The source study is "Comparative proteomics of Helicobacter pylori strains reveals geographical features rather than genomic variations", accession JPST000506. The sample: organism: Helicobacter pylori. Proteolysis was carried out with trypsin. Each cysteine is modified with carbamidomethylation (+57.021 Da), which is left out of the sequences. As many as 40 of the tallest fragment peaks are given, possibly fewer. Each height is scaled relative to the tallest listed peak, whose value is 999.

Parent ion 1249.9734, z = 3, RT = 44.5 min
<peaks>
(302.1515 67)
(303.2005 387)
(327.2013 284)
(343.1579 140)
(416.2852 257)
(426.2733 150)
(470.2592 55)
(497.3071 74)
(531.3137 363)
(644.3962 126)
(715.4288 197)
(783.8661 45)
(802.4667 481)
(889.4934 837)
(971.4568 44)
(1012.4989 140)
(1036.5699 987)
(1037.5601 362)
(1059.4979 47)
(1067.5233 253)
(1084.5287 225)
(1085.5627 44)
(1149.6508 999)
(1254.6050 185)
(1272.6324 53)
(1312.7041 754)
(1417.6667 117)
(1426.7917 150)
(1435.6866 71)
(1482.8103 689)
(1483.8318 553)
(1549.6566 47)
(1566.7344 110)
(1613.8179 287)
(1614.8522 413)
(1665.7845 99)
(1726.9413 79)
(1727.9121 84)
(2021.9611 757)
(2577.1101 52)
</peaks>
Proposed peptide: VGGIVANMNDLSTYMVENLLMGLYLFSSALDLGVK
Confidence: 99%
Chemical formula: C168H271N39O51S3
Calculated monoisotopic mass: 3746.8973 Da
Bonds covered: 21 of 34
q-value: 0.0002
Neutral mass: 3746.898 Da
Stretches of unproven order: V1-I4, N7-D10, S12-T13, E17-L19, L20-M21, G22-L23, G33-K35
Fragment assignments:
internal-LMG 302.1515
y3 303.2005
b4 327.2013
internal-NDL 343.1579
y4 416.2852
b5 426.2733
internal-ENLL 470.2592
b6 497.3071
y5 531.3137
y6 644.3962
y7 715.4288
y8 802.4667
y9 889.4934
b10 971.4568
y10 1036.5699
b11-NH3 1067.5233
b11 1084.5287
y11 1149.6508
b13-H2O 1254.6050
b13 1272.6324
y12 1312.7041
b14-H2O 1417.6667
b14 1435.6866
y14 1482.8103
b15 1566.7344
b16 1665.7845
y16 1726.9413
b19 2021.9611